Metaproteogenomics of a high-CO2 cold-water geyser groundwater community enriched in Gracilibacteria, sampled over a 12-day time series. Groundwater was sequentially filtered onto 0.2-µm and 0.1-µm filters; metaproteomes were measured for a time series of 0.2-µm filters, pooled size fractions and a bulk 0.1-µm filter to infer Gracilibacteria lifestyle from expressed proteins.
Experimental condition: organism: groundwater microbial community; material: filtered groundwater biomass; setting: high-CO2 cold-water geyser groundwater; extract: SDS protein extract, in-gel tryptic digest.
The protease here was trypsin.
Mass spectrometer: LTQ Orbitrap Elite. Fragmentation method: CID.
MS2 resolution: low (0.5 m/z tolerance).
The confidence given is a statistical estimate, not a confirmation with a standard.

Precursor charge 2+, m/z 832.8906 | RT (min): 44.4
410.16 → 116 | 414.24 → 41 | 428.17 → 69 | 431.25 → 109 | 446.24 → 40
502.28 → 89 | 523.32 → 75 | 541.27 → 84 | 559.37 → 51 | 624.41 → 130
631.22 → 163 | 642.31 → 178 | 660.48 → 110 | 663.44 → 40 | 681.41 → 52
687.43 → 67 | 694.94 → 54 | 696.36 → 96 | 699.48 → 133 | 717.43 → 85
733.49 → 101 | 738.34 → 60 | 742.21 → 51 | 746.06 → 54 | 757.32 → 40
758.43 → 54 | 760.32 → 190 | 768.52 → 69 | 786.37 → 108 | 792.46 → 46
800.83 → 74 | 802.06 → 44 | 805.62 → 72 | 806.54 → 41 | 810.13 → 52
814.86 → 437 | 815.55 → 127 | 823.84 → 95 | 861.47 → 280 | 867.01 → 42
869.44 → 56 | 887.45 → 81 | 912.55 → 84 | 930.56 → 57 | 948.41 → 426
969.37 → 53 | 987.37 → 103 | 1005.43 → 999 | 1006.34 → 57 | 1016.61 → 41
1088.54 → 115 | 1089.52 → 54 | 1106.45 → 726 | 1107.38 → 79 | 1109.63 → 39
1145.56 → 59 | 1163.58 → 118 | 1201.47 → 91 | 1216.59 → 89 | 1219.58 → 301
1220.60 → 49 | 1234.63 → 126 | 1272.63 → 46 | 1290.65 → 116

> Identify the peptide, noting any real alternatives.
SSVTALTGSTEEAQFH
Chance of being right: 99%

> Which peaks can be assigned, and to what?
414.24 y(3)-NH3+, 428.17 b(5)-H2O+, 431.25 y(3)+, 446.24 b(5)+, 502.28 y(4)+, 541.27 b(6)-H2O+, 559.37 b(6)+, 631.22 y(5)+, 642.31 b(7)-H2O+, 660.48 b(7)+, 696.36 y(13)++, 699.48 b(8)-H2O+, 717.43 b(8)+, 746.06 y(14)++, 760.32 y(6)+, 786.37 b(9)-H2O+, 823.84 precursor-H2O++, 861.47 y(7)+, 887.45 b(10)-H2O+, 930.56 y(8)-H2O+, 948.41 y(8)+, 987.37 y(9)-H2O+, 1005.43 y(9)+, 1006.34 y(9)+ isotope, 1016.61 b(11)-H2O+, 1088.54 y(10)-H2O+, 1106.45 y(10)+, 1107.38 y(10)+ isotope, 1145.56 b(12)-H2O+, 1163.58 b(12)+, 1216.59 b(13)-H2O+, 1219.58 y(11)+, 1220.60 y(11)+ isotope, 1234.63 b(13)+, 1272.63 y(12)-H2O+, 1290.65 y(12)+

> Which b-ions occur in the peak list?
b5, b6, b7, b8, b12 and b13.